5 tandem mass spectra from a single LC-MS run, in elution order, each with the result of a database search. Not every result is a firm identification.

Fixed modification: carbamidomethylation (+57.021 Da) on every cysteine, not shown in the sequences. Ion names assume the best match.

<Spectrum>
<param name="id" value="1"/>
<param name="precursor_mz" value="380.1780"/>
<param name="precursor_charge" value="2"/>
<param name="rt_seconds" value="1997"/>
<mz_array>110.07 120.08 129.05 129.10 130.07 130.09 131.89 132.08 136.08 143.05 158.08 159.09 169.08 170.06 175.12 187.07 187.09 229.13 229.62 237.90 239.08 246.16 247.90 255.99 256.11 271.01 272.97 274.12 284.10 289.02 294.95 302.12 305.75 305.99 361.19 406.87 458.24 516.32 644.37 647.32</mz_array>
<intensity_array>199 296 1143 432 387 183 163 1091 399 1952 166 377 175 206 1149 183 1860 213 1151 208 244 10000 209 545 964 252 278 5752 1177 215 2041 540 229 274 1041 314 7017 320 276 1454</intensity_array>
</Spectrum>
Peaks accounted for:
y1 +R: 175.12
y2 +A: 246.16
y3 +D: 361.19
y4 +P: 458.24
y4++: 229.62
b2 +DW: 302.12
y2-NH3: 229.13
b2-H2O: 284.10
a2: 274.12
DA internal: 187.07
immonium W: 159.09
Top candidate: DWPDAR [probable]

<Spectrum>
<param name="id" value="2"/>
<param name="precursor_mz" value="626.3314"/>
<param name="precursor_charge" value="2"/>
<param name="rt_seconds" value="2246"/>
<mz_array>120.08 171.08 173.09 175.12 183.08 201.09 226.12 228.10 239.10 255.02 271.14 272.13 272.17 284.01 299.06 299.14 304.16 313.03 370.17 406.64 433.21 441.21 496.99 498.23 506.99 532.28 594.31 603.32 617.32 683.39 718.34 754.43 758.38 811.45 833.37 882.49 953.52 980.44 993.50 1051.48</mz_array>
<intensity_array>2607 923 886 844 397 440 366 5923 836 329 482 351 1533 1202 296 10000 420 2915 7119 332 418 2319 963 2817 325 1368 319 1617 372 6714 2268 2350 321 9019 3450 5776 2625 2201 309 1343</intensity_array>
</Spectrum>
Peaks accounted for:
y1 +R: 175.12
y2 +P: 272.17
y7: 683.39
y8 +A: 754.43
y9 +G: 811.45
y10 +A: 882.49
y11 +A: 953.52
b2 +(ac)-GA: 171.08
b3 +G: 228.10
b4 +A: 299.14
b5 +A: 370.17
b6 +A: 441.21
b7 +G: 498.23
a4: 271.14
precursor-H2O++: 617.32
AGP internal: 226.12
Top candidate: (ac)-GAGAAAGAGPGSLPR [confident]

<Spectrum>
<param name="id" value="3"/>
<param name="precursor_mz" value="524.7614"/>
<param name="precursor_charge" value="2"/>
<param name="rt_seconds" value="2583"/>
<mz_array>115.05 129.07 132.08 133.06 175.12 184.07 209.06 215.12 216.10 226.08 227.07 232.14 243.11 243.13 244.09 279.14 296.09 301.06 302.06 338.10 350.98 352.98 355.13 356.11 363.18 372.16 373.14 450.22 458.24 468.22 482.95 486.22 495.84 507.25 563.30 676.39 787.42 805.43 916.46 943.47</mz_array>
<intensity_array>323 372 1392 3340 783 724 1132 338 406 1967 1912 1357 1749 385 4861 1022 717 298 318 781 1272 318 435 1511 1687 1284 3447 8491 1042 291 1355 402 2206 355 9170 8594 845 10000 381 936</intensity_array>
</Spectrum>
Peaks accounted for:
y1 +R: 175.12
y2 +G: 232.14
y3 +M: 363.18
y4 +S: 450.22
y5 +L: 563.30
y6 +L: 676.39
y7 +E: 805.43
b2 +N(deam)Q: 244.09
b3 +E: 373.14
b4 +L: 486.22
y2-NH3: 215.12
y7-H2O: 787.42
y8-NH3: 916.46
y8-H2O++: 458.24
b2-H2O: 226.08
b2-NH3: 227.07
b3-H2O: 355.13
b3-NH3: 356.11
b4-H2O: 468.22
a2: 216.10
EL internal: 243.13
Top candidate: N(deam)QELLSMGR [likely]; NQ(deam)ELLSMGR [unlikely]

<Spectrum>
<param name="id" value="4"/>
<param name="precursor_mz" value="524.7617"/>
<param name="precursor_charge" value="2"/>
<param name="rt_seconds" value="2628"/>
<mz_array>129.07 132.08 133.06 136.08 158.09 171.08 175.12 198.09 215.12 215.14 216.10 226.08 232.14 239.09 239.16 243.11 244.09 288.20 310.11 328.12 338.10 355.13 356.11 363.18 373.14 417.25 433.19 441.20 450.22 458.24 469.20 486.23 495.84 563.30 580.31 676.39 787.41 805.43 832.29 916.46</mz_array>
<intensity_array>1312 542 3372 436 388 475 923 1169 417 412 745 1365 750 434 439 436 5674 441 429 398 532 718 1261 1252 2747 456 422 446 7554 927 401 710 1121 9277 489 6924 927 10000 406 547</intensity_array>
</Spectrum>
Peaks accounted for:
y1 +R: 175.12
y2 +G: 232.14
y3 +M: 363.18
y4 +S: 450.22
y5 +L: 563.30
y6 +L: 676.39
y7 +E: 805.43
b2 +N(deam)Q: 244.09
b3 +E: 373.14
b4 +L: 486.23
y1-NH3: 158.09
y2-NH3: 215.12
y4-NH3: 433.19
y7-H2O: 787.41
y8-NH3: 916.46
y8-H2O++: 458.24
b2-H2O: 226.08
b3-H2O: 355.13
b3-NH3: 356.11
b4-NH3: 469.20
a2: 216.10
Top candidate: N(deam)QELLSMGR [likely]; NQ(deam)ELLSMGR [unlikely]

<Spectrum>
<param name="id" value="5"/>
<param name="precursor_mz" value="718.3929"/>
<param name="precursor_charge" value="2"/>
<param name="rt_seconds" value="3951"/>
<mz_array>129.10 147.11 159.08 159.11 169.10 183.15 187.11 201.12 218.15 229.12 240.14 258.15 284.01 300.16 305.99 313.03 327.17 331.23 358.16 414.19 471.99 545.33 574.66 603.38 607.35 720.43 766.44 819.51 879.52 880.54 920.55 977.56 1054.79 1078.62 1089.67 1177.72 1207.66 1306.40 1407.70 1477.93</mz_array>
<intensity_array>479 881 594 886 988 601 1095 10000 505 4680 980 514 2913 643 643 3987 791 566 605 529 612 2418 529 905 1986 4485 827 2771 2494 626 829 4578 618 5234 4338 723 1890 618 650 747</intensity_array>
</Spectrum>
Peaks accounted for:
y1 +K: 147.11
y2 +A: 218.15
y3 +I: 331.23
y5 +FE: 607.35
y6 +L: 720.43
y7 +V: 819.51
y8 +T: 920.55
y10 +TG: 1078.62
y11 +E: 1207.66
b2 +DL: 229.12
b3 +E: 358.16
y1-H2O: 129.10
a2: 201.12
TG internal: 159.08
GTV-H2O internal: 240.14
GTV internal: 258.15
Top candidate: DLETGTVLFEIAK [confident]

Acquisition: The sample derives from Homo sapiens. Protease for the digest: trypsin. MS2 fragmentation method: HCD.